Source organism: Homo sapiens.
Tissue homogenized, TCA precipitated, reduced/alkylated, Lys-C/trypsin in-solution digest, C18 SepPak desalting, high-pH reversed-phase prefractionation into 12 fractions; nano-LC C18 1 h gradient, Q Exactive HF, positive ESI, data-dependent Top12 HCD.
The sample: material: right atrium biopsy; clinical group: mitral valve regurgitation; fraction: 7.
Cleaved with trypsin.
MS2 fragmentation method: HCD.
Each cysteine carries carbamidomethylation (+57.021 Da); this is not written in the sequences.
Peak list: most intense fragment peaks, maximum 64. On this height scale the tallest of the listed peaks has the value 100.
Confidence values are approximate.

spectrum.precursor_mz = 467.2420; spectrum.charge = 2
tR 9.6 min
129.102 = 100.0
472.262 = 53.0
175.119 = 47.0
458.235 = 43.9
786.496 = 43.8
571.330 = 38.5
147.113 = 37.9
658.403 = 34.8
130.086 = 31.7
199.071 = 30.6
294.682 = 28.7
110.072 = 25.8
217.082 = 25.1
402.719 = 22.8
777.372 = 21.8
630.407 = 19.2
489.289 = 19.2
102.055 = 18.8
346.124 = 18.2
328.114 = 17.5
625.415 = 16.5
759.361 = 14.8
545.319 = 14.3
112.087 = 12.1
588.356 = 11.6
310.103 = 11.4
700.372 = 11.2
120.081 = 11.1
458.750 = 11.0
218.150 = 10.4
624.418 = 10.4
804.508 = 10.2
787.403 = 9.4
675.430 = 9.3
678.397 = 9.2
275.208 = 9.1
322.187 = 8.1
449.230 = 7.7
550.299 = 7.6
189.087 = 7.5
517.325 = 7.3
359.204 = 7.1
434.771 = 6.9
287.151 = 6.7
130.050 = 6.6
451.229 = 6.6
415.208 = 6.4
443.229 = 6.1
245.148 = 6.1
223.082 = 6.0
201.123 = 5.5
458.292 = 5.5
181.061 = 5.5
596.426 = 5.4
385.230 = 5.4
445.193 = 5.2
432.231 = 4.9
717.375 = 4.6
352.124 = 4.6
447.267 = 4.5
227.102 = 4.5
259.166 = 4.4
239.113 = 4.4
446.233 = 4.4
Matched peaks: {"y1 +R": 175.119, "y4 +SAR": 489.289, "y4^2": 245.148, "y5 +V": 588.356, "y5^2": 294.682, "y6^2 +E": 359.204, "y7^2 +S": 402.719, "b1 +[+42.0106]-S": 130.050, "b2 +S": 217.082, "b3 +E": 346.124, "b4 +V": 445.193, "b7 +SAR": 759.361, "y3-17": 385.230, "y4-17": 472.262, "y5-17": 571.330, "y6-17": 700.372, "y7-17": 787.403, "b2-18": 199.071, "b3-18": 328.114, "a1": 102.055, "a2": 189.087, "prec-18^2": 458.235, "imm(R-17)": 112.087}
Suggested sequence: [+42.0106]-SSEVSARR (0.99)
Modified residues: acetylation on the N-terminus; Theoretical neutral mass: 932.4676 Da; Bonds covered: 5 of 7; Protein: Zinc finger FYVE domain-containing protein 21 (ZFYVE21, Q9BQ24); Protein's organism: Homo sapiens